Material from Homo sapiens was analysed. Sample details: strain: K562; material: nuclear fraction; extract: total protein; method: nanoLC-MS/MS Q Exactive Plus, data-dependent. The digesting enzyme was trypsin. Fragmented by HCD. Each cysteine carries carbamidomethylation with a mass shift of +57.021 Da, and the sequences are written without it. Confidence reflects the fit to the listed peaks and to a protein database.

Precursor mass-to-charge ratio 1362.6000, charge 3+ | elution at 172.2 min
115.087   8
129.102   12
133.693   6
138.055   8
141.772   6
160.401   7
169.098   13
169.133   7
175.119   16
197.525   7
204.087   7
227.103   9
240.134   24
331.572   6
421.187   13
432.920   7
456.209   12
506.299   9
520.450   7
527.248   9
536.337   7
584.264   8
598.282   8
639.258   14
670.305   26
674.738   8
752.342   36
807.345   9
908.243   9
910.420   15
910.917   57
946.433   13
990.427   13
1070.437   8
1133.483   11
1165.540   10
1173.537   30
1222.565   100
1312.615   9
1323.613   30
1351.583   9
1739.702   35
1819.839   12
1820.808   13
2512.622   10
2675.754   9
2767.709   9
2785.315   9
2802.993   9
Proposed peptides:
* KEPDAEPAEGEEEEAQPAATDAPN[Deamidated]GDLTPEMILSMMDR, probability 55%
* KEPDAEPAEGEEEEAQPAATDAPNGDLTPEMILSMMDR picked at isotope +1, probability 30%
* another sequence or form, probability 15%
A deamidated peptide is hard to tell from a heavier isotope of the unmodified one.
From protein: Transcriptional repressor CTCF (CTCF, P49711) | Organism: Homo sapiens | Neutral mass: 4084.778 Da
Annotation for the leading candidate: [(169.098, "b3-H2O++"), (175.119, "y1"), (227.103, "b4-NH3++"), (240.134, "b2-H2O"), (421.187, "y3"), (456.209, "int(PAATD)"), (527.248, "int(PAATDA)"), (639.258, "y5"), (670.305, "b6"), (752.342, "y6"), (910.917, "y16++"), (946.433, "y17++"), (1133.483, "b22++"), (1222.565, "y10"), (1323.613, "y11"), (1820.808, "y16")]